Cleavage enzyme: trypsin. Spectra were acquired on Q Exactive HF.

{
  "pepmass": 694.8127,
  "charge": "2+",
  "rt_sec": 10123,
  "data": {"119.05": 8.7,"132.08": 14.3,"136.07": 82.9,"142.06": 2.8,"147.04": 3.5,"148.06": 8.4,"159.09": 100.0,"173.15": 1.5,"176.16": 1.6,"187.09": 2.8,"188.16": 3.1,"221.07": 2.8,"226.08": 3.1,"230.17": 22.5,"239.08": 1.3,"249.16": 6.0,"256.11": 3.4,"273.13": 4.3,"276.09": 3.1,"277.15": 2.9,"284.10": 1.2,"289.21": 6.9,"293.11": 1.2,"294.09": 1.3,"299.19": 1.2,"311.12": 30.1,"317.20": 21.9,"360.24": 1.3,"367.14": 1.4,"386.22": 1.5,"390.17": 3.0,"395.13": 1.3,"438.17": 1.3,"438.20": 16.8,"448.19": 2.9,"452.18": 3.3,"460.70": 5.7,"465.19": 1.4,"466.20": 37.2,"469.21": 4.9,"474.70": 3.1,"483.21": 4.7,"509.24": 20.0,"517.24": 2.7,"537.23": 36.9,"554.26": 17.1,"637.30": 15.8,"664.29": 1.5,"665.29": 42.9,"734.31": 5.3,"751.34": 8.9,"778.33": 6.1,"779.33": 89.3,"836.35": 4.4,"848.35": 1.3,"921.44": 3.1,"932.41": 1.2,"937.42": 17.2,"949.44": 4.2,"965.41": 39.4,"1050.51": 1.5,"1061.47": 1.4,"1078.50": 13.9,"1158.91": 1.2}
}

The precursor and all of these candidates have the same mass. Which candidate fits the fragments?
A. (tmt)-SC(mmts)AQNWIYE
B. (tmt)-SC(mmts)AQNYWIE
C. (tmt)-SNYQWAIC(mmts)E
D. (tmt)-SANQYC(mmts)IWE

A, which is (tmt)-SC(mmts)AQNWIYE. Matched b and y ions per candidate: 9 for A, 6 for B, 2 for C and 2 for D.

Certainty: almost certain, 99%
Peak annotations: 159.09 (Imm-W), 779.33 (b5), 136.07 (Imm-Y), 665.29 (b4), 965.41 (b6), 466.20 (b2), 537.23 (b3), 311.12 (y2), 230.17 (whole tag), 317.20 (b1), 509.24 (a3), 937.42 (a6), 438.20 (a2), 637.30 (a4), 1078.50 (b7), 751.34 (a5), 148.06 (y1), 289.21 (a1), 249.16 (IY-CO internal), 448.19 (b2-H2O), 277.15 (IY internal), 1050.51 (a7), 1061.47 (b7-NH3), 293.11 (y2-H2O)